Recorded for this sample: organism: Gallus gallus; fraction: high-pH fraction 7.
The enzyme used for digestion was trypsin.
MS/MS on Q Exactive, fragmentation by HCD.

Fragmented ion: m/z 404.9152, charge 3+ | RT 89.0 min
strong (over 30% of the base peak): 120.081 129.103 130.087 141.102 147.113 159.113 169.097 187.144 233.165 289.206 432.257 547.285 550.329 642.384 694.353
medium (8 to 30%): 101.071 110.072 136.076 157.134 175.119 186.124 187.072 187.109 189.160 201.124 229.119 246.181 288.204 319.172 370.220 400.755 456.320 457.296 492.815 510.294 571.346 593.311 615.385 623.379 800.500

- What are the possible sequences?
  IDALK[+57.0215]QLQVK [90%]

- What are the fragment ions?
  147.11 y1
246.18 y2
615.39 y5
800.50 y6
400.76 y6^2
457.30 y7^2
492.82 y8^2
550.33 y9^2
229.12 b2
129.10 y1-H2O
130.09 y1-NH3
201.12 a2
101.07 immonium Q

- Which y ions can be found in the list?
  y1, y2, y5, y6, y7, y8 and y9.

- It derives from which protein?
  Nucleosome assembly protein 1 like 4 (NAP1L4, A0A8V0ZQR9, Gallus gallus), residues 118 to 127; number of other genes with the same peptide: 1.